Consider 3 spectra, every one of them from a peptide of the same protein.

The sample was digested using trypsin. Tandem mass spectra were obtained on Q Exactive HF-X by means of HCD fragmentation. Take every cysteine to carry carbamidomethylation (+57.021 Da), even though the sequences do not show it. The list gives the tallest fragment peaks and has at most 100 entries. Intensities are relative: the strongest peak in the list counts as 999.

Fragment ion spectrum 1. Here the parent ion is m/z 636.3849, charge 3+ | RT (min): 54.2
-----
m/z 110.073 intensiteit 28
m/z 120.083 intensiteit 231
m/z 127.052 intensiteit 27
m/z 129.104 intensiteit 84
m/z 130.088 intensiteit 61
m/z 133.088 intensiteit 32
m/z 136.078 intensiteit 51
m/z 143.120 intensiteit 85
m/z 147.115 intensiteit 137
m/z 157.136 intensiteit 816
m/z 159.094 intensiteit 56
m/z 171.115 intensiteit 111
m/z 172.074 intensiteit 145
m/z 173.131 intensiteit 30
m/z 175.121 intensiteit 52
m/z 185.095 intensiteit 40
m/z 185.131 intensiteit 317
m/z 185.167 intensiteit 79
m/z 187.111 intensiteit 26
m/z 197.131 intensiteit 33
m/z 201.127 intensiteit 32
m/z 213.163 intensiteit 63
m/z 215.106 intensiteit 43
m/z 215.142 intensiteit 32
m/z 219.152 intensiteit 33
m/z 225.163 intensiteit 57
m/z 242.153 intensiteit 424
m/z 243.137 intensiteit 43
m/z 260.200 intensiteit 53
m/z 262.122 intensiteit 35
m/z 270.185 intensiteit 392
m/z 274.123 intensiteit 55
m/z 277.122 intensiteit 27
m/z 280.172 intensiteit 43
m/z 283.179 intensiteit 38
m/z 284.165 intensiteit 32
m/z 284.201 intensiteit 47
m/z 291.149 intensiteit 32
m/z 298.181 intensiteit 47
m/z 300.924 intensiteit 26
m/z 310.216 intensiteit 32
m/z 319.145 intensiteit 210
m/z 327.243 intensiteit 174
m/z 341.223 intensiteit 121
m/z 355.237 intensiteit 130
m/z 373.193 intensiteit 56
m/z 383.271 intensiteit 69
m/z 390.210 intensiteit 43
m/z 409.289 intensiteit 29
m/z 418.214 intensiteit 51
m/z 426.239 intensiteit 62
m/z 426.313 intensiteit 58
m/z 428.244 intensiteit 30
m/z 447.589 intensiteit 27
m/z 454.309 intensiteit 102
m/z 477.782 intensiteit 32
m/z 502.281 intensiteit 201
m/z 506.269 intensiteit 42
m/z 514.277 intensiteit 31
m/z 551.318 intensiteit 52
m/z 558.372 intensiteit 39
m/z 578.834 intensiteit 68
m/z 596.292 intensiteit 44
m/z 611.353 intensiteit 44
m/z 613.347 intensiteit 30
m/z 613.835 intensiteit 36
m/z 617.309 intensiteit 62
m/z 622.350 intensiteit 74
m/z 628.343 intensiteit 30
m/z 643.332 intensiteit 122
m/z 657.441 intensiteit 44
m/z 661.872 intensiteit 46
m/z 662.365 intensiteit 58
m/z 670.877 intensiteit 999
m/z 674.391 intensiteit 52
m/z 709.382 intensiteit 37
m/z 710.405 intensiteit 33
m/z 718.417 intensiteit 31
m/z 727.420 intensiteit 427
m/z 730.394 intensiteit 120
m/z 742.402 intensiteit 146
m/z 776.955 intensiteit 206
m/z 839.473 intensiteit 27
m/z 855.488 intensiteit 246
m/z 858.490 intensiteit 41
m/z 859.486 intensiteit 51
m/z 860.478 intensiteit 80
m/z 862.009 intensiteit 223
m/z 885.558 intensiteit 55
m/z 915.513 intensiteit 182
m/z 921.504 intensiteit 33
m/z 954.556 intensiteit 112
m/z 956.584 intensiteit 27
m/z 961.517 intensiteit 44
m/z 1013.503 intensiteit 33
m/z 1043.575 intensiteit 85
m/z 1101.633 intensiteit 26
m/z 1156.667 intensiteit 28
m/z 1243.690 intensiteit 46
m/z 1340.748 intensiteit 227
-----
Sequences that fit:
1. AIGLVLPSLQGKLDGAAQR (confidence 99%)
Explained peaks:
m/z 175.121: y1
m/z 502.281: y5
m/z 617.309: y6
m/z 730.394: y7
m/z 858.490: y8
m/z 915.513: y9
m/z 1043.575: y10
m/z 1156.667: y11
m/z 578.834: y11^2
m/z 1243.690: y12
m/z 622.350: y12^2
m/z 1340.748: y13
m/z 670.877: y13^2
m/z 727.420: y14^2
m/z 776.955: y15^2
m/z 862.009: y17^2
m/z 185.131: b2
m/z 242.153: b3
m/z 355.237: b4
m/z 454.309: b5
m/z 613.347: y12-H2O^2
m/z 613.835: y12-NH3^2
m/z 661.872: y13-H2O^2
m/z 662.365: y13-NH3^2
m/z 718.417: y14-H2O^2
m/z 157.136: a2
m/z 327.243: a4
m/z 426.313: a5
m/z 143.120: internal IG-CO
m/z 171.115: internal IG
m/z 173.131: internal SL-CO
m/z 185.095: internal PS
m/z 185.167: internal LV-CO
m/z 201.127: internal SL
m/z 213.163: internal LV
m/z 270.185: internal GLV
m/z 280.172: internal LPS-H2O
m/z 284.201: internal IGL
m/z 298.181: internal LPS
m/z 310.216: internal VLP
m/z 383.271: internal IGLV
m/z 426.239: internal PSLQ

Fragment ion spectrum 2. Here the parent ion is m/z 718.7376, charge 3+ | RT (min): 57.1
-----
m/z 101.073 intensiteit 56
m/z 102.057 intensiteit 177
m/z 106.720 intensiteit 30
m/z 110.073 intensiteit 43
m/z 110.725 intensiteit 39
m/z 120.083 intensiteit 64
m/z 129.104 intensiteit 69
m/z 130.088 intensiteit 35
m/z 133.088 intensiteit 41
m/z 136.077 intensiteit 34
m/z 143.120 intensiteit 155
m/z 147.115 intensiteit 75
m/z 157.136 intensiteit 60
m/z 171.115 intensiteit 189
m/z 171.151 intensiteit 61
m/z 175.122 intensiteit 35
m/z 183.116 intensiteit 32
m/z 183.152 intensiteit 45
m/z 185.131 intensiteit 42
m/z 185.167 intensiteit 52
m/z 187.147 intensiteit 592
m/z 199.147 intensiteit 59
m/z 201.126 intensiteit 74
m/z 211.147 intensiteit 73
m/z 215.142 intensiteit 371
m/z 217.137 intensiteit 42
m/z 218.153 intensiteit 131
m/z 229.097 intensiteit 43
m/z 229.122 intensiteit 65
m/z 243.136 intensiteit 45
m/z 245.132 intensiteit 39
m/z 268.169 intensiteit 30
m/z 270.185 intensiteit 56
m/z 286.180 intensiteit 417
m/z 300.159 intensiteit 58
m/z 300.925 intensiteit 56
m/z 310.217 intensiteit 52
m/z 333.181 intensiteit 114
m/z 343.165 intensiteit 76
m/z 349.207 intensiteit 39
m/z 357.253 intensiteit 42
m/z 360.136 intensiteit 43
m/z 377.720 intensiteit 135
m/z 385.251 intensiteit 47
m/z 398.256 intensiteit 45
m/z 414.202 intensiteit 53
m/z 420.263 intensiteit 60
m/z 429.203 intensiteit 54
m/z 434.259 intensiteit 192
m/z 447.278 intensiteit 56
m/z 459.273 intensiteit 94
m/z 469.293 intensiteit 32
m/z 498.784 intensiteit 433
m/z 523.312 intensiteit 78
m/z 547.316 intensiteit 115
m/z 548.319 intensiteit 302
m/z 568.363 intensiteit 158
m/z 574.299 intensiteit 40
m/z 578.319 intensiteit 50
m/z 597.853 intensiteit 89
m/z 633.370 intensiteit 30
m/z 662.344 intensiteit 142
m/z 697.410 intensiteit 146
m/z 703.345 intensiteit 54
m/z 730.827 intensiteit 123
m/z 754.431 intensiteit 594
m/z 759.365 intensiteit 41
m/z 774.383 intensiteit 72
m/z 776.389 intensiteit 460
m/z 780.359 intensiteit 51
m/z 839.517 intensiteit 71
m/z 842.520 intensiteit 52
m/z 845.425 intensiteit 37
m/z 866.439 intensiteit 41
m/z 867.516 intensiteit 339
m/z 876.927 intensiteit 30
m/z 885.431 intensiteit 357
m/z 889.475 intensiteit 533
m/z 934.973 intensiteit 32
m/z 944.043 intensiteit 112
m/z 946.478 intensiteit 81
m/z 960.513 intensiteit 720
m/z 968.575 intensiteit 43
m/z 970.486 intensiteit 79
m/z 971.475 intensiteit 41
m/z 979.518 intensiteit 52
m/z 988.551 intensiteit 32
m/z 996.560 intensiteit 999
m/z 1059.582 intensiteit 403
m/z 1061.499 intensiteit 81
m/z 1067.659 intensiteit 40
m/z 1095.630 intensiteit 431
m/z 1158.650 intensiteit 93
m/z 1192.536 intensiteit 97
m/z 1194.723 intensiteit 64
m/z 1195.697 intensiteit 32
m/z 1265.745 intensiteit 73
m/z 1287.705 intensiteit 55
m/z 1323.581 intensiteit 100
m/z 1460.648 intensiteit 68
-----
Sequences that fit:
1. RIQAVEGIEVVAINDLTDAK (confidence 99%)
Explained peaks:
m/z 147.115: y1
m/z 218.153: y2
m/z 333.181: y3
m/z 547.316: y5
m/z 662.344: y6
m/z 776.389: y7
m/z 889.475: y8
m/z 960.513: y9
m/z 1059.582: y10
m/z 1158.650: y11
m/z 1287.705: y12
m/z 398.256: b3
m/z 469.293: b4
m/z 568.363: b5
m/z 697.410: b6
m/z 349.207: b6^2
m/z 754.431: b7
m/z 377.720: b7^2
m/z 867.516: b8
m/z 434.259: b8^2
m/z 996.560: b9
m/z 498.784: b9^2
m/z 1095.630: b10
m/z 548.319: b10^2
m/z 597.853: b11^2
m/z 1265.745: b12
m/z 633.370: b12^2
m/z 129.104: y1-H2O
m/z 130.088: y1-NH3
m/z 201.126: y2-NH3
m/z 759.365: y7-NH3
m/z 839.517: a8
m/z 143.120: internal AV-CO
m/z 157.136: internal AI-CO
m/z 171.115: internal AV
m/z 171.151: internal VV-CO
m/z 185.131: internal AI
m/z 199.147: internal VV
m/z 229.122: internal VE
m/z 243.136: internal IE
m/z 270.185: internal VVA
m/z 300.159: internal AVE
m/z 343.165: internal IND
m/z 414.202: internal AIND
m/z 429.203: internal EGIE
m/z 101.073: Imm-Q
m/z 102.057: Imm-E
Probably co-isolated: TLAVPIVHMMDTAAEDGNIR, 3+, precursor 718.70. Ions: y1 175.122, b2 215.142, b3 286.180, b4 385.251, y4 459.273, y5 574.299, y6 703.345, y7 774.383, y8 845.425, y9 946.478, y10 1061.499, y11 1192.536, y12 1323.581, y13 1460.648

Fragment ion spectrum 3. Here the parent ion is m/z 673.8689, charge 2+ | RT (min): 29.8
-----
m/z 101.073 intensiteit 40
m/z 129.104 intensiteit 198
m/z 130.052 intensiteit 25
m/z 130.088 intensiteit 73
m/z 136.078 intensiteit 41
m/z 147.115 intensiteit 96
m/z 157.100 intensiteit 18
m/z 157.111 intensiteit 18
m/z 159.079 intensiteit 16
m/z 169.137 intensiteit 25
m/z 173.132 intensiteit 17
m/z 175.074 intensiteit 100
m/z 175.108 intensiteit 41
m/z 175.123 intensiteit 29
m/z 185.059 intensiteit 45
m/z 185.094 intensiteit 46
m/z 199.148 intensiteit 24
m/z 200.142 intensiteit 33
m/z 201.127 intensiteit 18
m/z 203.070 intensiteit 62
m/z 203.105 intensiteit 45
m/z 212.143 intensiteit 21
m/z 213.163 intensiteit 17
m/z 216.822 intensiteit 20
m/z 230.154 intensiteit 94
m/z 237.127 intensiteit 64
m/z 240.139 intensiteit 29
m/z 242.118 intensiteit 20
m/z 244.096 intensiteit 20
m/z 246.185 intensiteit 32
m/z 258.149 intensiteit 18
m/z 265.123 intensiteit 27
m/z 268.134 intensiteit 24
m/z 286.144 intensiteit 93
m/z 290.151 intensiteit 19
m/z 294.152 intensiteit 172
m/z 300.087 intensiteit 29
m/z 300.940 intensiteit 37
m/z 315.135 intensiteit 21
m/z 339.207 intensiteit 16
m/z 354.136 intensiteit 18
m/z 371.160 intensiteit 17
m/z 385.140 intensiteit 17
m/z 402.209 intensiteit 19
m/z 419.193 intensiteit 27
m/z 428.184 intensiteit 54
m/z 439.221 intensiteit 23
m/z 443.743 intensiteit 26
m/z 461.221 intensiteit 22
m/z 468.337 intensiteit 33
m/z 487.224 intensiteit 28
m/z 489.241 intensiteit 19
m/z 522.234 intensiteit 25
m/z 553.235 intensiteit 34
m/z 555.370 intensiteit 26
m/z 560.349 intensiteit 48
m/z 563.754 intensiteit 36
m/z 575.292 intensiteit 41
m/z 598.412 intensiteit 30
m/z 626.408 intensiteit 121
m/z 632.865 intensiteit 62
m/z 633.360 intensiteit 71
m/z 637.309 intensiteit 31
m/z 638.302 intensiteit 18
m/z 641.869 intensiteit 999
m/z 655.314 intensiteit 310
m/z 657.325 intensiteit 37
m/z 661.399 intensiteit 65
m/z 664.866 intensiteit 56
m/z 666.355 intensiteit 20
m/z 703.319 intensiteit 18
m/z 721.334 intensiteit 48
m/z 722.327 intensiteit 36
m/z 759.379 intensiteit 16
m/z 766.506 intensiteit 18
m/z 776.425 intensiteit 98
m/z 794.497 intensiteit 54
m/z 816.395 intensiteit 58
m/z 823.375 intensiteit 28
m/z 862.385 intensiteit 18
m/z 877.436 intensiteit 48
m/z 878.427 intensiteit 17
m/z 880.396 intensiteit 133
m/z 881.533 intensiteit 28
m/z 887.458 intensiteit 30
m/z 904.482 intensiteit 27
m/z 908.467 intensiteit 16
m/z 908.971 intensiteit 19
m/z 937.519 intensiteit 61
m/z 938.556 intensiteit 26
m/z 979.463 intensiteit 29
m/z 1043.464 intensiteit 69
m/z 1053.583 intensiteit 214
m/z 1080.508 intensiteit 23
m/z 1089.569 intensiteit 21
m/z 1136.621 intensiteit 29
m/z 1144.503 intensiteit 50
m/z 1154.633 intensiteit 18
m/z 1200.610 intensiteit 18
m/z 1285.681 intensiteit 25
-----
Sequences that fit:
1. RVVISAPASGDM(ox)K (confidence 99%)
Explained peaks:
m/z 147.115: y1
m/z 294.152: y2
m/z 553.235: y5
m/z 721.334: y7
m/z 468.337: b4
m/z 555.370: b5
m/z 626.408: b6
m/z 794.497: b8
m/z 881.533: b9
m/z 938.556: b10
m/z 1053.583: b11
m/z 129.104: y1-H2O
m/z 130.088: y1-NH3
m/z 230.154: y2-CH4SO
m/z 489.241: y5-CH4SO
m/z 657.325: y7-CH4SO
m/z 703.319: y7-H2O
m/z 1136.621: b12-CH4SO
m/z 598.412: a6
m/z 766.506: a8
m/z 641.869: prec-CH4SO^2
m/z 664.866: prec-H2O^2
Probably co-isolated: TTTYGTM(ox)GVEDR, 2+, precursor 673.81. Ions: y1 175.123, b2 203.105, y2 290.151, y3 419.193, y6 722.327, y7 823.375, y8 880.396, y9 1043.464, y10 1144.503

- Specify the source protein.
  Glyceraldehyde-3-phosphate dehydrogenase (gap, A0A2R7ZY66, Carnobacterium divergens).

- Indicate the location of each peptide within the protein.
  RIQAVEGIEVVAINDLTDAK (20-39), RVVISAPASGDMK (116-128), AIGLVLPSLQGKLDGAAQR (216-234).

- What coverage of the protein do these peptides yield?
  Sequence coverage: 52/334 residues, 16%.